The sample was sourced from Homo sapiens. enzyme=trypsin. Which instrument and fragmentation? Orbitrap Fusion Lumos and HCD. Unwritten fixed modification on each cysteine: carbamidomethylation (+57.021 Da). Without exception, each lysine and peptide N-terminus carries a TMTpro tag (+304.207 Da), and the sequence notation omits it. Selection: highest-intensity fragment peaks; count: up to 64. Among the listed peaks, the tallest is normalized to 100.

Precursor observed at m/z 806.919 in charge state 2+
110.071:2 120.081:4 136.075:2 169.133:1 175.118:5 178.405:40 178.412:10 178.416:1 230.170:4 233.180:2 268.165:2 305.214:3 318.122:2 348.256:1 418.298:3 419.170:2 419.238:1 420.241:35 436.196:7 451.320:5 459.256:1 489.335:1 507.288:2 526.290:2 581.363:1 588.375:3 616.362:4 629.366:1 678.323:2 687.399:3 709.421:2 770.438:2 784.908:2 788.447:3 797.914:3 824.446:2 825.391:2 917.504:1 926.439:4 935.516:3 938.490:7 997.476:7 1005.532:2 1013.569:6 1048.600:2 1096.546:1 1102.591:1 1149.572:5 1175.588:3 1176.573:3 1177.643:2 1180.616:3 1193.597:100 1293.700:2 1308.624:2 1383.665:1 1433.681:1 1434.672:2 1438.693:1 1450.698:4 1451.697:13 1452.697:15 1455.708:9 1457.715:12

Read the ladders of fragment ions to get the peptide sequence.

For the precursor at m/z 806.919 in charge state 2+, the neutral mass is 1611.823 Da.

Starting from water plus a proton (19.018), the y series reads from the C-terminus:
y1 175.118: +156.100 = R
y3 436.196: +261.078 = possibly C(+57.02) + T, or M(+15.99) + N (order not shown)
y5 678.323: +242.127 = possibly E + L/I (order not shown)
y6 825.391: +147.068 = F
y7 926.439: +101.048 = T
y8 997.476: +71.037 = A
y9 1096.546: +99.070 = V
y10 1193.597: +97.051 = P
Spacing between the final y ion and MH+: 419.23 = D with the terminal +304.21

From a start of one proton (1.007), the b ions read from the N-terminal end:
b1 420.241: +419.234 = D with the terminal +304.21
b3 616.362: +196.121 = possibly P + V (order not shown)
b4 687.399: +71.037 = A
b5 788.447: +101.048 = T
b6 935.516: +147.069 = F
b7 1048.600: +113.084 = L/I
b8 1177.643: +129.043 = E
Difference between MH+ less water and the last b ion: 417.18 = a gap (residues unknown)

Reading, N- to C-terminus: DPVATFLE{261.078}R (unresolved stretches are given as masses). Leu and Ile weigh the same, so both are written L.

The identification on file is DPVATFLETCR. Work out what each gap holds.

261.078: TC(cam), 261.078 by calculation
Total: 1611.825 Da calculated, 1611.823 Da from the precursor.

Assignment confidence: 99%
Annotation: 120.081 (Imm-F), 175.118 (y1), 268.165 (internal-PVA), 305.214 (tag ion), 318.122 (y2-NH3), 419.170 (y3-NH3), 420.241 (b1), 436.196 (y3), 616.362 (b3), 629.366 (internal-PVATFL), 678.323 (y5), 687.399 (b4), 770.438 (b5-H2O), 788.447 (b5), 797.914 (precursor-H2O^2), 825.391 (y6), 917.504 (b6-H2O), 926.439 (y7), 935.516 (b6), 997.476 (y8), 1048.600 (b7), 1096.546 (y9), 1175.588 (y10-H2O), 1176.573 (y10-NH3), 1177.643 (b8), 1193.597 (y10)